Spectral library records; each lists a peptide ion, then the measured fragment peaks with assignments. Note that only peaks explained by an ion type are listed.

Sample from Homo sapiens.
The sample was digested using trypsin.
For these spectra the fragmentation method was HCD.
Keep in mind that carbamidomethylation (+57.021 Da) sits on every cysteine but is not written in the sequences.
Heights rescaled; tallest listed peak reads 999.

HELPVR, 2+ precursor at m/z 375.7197
110.072: 954 [H immonium];
158.094: 44 [y1-NH3];
169.135: 34 [internal PV-CO];
175.120: 299 [y1];
197.130: 45 [internal PV];
239.115: 242 [a2];
249.100: 137 [b2-H2O];
267.111: 454 [b2];
354.216: 149 [y3-NH3];
362.185: 171 [b3-H2O];
366.712: 22 [precursor-H2O++];
371.243: 309 [y3];
380.196: 112 [b3];
467.299: 56 [y4-NH3];
484.328: 873 [y4];
576.318: 48 [b5];
595.362: 67 [y5-H2O];
613.371: 999 [y5]
Confidence in the match: highly likely, 95%